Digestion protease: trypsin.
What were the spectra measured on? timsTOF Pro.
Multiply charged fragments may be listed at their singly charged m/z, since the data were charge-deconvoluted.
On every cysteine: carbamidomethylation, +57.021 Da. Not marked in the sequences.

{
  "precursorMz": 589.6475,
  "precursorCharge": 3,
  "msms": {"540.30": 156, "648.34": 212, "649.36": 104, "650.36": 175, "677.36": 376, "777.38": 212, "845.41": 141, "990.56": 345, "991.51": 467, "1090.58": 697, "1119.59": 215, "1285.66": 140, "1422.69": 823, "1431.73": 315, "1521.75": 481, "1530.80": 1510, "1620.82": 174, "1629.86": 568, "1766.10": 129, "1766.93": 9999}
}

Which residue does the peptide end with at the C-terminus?
Lysine (K)

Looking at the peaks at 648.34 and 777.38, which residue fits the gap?
gap=129.04; residue=glutamate (E); residue mass=129.04

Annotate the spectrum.
  648.34 y6
  777.38 y7 +E
  991.51 y8 +K(hib)
  1090.58 y9 +V
  1431.73 y12 +FGH
  1530.80 y13 +V
  1629.86 y14 +V
  540.30 b5
  677.36 b6 +H
  990.56 b8 +VK(hib)
  1119.59 b9 +E
  1422.69 b12 +GMD
  1521.75 b13 +V
  1620.82 b14 +V
  649.36 a6
  1766.93 prec

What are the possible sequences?
HVVFGHVK(hib)EGMDVVK (very likely)

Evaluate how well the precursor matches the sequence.
Theoretical m/z = 589.6468, thus error = +1.2 ppm.

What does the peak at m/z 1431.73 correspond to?
The ion y12 gives the peak at m/z 1431.73; it corresponds to the last 12 residues (FGHVKEGMDVVK), charge 1+.